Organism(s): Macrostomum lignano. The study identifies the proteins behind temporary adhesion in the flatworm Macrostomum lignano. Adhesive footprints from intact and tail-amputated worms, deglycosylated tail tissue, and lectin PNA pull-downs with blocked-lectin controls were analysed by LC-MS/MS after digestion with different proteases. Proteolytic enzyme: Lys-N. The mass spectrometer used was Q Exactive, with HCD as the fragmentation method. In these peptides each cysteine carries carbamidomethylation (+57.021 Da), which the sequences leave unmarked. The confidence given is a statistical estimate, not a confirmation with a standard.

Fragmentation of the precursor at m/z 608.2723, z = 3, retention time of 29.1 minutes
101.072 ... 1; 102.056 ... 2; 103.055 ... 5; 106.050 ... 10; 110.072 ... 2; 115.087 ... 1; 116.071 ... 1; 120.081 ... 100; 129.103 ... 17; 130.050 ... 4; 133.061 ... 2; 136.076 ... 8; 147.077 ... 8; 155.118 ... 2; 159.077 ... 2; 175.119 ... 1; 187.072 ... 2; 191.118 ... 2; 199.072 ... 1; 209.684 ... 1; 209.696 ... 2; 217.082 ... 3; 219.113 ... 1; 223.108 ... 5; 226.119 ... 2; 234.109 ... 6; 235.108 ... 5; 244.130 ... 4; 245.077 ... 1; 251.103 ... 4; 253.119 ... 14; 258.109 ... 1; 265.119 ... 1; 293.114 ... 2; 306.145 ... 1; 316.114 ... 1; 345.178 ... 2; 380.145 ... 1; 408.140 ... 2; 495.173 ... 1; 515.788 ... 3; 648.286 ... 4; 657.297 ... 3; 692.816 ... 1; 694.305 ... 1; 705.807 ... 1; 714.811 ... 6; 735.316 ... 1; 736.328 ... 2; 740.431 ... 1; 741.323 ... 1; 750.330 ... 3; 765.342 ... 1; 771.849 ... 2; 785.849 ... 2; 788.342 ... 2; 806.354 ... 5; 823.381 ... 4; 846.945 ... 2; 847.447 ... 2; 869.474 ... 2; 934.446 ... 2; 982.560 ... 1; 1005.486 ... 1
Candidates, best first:
1) KDTTSDSAKSYEDAAFS (0.99)
Mods: none; Mass error: +2.5 ppm; Explained intensity: 73%; Neutral mass: 1821.795 Da; Stretches of unproven order: K1-D2, T4-D6, S10-E12
Explained peaks: Imm-E 102.056; y1 106.050; Imm-F 120.081; Imm-Y 136.076; int. SA 159.077; int. DA 187.072; int. AF-CO 191.118; int. DT-H2O 199.072; int. DT 217.082; int. AF 219.113; int. SY-CO 223.108; b2-H2O 226.119; y2-H2O 235.108; b2 244.130; int. ED 245.077; int. SY 251.103; y2 253.119; int. DAA 258.109; int. YE-CO 265.119; int. YE 293.114; y3-H2O 306.145; int. EDA 316.114; b3 345.178; int. SYE 380.145; int. YED 408.140; int. SYED 495.173; b6 648.286; b12++ 657.297; b13-H2O++ 705.807; b13++ 714.811; b7 735.316; b14-H2O++ 741.323; b14++ 750.330; b15++ 785.849; b8-H2O 788.342; b8 806.354; b9 934.446